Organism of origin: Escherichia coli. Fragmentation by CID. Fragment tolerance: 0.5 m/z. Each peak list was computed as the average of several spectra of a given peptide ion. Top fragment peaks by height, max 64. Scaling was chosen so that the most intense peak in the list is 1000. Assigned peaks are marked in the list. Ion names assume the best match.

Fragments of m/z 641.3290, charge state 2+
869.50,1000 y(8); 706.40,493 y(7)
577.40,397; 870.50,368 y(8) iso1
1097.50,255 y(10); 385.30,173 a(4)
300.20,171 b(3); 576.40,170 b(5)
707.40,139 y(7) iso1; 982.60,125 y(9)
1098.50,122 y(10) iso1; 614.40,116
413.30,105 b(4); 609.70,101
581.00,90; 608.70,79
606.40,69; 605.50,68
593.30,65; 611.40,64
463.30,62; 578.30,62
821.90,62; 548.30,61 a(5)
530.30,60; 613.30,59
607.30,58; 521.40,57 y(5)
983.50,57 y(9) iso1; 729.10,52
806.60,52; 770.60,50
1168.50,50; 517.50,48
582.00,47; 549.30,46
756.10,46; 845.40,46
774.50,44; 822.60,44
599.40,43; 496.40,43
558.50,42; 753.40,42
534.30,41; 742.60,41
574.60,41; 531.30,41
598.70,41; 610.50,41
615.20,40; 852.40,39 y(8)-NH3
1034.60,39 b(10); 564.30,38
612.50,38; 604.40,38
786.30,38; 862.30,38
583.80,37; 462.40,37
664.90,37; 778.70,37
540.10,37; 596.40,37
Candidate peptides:
  IADIYANCGITK 99%
Chemical formula: C56H92N14O18S | Backbone bonds with an ion: 6 of 11 | Organism: Escherichia coli